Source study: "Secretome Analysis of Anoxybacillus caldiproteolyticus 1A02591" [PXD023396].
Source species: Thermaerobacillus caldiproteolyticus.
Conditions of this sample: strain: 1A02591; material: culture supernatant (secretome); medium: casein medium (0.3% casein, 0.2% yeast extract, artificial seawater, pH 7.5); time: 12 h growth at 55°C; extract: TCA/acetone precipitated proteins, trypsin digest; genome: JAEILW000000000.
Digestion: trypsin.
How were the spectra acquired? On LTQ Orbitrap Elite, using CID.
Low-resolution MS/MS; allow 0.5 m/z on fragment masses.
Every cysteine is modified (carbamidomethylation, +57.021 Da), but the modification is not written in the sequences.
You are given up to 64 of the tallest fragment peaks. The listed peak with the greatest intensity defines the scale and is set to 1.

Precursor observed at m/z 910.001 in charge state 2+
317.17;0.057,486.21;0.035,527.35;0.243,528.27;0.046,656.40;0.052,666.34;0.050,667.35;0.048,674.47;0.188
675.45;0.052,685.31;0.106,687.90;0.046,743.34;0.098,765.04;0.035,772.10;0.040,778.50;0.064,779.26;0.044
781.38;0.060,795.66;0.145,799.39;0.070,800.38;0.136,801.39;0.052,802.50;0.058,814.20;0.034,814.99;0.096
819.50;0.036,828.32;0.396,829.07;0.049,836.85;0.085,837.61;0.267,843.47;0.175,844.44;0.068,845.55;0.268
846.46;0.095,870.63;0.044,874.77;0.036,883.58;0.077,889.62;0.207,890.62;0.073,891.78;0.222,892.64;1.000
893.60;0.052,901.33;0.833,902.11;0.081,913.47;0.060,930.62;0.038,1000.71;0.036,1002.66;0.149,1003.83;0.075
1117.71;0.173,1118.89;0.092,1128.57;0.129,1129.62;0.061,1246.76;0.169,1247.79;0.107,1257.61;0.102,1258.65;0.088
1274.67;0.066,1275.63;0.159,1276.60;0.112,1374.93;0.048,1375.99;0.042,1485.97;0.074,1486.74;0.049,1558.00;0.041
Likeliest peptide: QTSQKEDISKFPIAVK (prob. 99%)
Matched intensity: 49%
Source protein: Peptide/nickel transport system substrate-binding protein (HNR31_003217, A0A7W0C114)
Position in protein: 40-55
Species: Thermaerobacillus caldiproteolyticus
Neutral mass: 1817.987 Da
Stretches of unproven order: Q1-T2, S3-Q4, P12-K16
Interpreted peaks: 901.33 prec-18^2+, 527.35 y5, 889.62 y8, 674.47 y6, 1117.71 y10, 1246.76 y11, 1275.63 b11-17, 1002.66 y9, 795.66 y14^2+, 800.38 b7-17, 1128.57 b10-17, 1276.60 b11-17 isotope, 1247.79 y11 isotope, 685.31 b6-17, 1118.89 y10 isotope, 1003.83 y9 isotope, 890.62 y8 isotope, 799.39 b7-18, 1274.67 b11-18, 1129.62 b10-17 isotope, 913.47 b8-17, 802.50 y7, 675.45 y6 isotope, 801.39 b7-17 isotope, 656.40 y6-18, 1374.93 y12, 528.27 y5 isotope, 687.90 y12^2+, 1375.99 y12 isotope, 930.62 b8